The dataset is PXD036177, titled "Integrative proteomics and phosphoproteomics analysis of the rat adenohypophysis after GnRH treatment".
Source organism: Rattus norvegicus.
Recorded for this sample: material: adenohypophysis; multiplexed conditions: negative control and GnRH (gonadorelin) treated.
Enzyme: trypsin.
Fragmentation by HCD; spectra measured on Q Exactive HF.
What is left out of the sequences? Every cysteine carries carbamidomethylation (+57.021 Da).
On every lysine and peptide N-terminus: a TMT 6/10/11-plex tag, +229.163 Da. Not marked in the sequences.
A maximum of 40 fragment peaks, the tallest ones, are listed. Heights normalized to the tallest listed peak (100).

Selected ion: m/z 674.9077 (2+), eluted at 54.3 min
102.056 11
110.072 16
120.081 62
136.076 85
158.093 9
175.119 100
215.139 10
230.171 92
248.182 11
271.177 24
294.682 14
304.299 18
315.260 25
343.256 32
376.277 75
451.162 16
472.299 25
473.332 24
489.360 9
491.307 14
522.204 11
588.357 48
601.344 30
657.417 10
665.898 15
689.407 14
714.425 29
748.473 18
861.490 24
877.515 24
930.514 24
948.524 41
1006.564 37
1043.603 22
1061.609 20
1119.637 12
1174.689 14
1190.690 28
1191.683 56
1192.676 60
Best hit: IEELFSIIR (99%)
Precursor error: +3.2 ppm
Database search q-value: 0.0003
Protein: Anaphase-promoting complex subunit 2 (Anapc2, F7EWF8)
Location: 355-363
Species: Rattus norvegicus
What each peak is: 175.119 [y1], 748.473 [y6], 877.515 [y7], 1006.564 [y8], 343.256 [b1], 472.299 [b2], 601.344 [b3], 714.425 [b4], 861.490 [b5], 948.524 [b6], 1061.609 [b7], 1174.689 [b8], 158.093 [y1-NH3], 271.177 [y2-NH3], 930.514 [b6-H2O], 1043.603 [b7-H2O], 315.260 [a1], 665.898 [precursor-H2O(2+)], 102.056 [immonium E], 120.081 [immonium F], 230.171 [tag ion]